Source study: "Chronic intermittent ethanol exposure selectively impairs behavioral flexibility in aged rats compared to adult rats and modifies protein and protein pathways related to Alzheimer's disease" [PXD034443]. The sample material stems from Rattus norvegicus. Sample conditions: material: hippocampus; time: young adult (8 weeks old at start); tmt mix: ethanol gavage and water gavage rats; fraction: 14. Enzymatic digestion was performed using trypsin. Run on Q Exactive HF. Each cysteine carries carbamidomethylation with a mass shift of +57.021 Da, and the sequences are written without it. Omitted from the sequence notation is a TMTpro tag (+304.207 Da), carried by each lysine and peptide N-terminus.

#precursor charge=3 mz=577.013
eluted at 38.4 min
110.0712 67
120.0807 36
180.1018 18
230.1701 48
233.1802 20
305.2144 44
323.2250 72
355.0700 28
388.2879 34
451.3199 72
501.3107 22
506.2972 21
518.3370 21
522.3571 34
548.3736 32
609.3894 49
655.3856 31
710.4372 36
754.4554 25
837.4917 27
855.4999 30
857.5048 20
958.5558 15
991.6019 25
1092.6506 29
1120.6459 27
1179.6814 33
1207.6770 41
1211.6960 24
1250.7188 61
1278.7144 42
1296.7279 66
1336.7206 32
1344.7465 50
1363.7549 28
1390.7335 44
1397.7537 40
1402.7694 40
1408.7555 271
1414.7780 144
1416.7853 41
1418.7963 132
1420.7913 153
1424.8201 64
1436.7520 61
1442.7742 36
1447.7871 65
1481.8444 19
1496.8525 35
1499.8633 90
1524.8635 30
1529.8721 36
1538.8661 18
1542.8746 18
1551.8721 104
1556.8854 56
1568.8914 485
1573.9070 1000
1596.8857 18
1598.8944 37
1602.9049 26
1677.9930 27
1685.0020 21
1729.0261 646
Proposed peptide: GRPGVTFTSAK
How sure: 0.90
Modifications: only the fixed ones
Formula: C65[13C]14H131N17[15N]4O21
Explained intensity: 27%
Cleavages seen: 7 of 10
Organism: Rattus norvegicus
Peak assignments:
* 1729.0261 = p
* 451.3199 = y1
* 1250.7188 = a10
* 609.3894 = y3
* 305.2144 = intact tag
* 1278.7144 = b10
* 1207.6770 = b9
* 710.4372 = y4
* 120.0807 = immonium F
* 522.3571 = y2
* 1179.6814 = a9
* 655.3856 = b4-NH3
* 855.4999 = b6-NH3
* 1092.6506 = a8
* 1120.6459 = b8
* 754.4554 = b5-NH3
* 1211.6960 = y9
* 501.3107 = b2-NH3
* 518.3370 = b2
* 857.5048 = y5
* 958.5558 = y6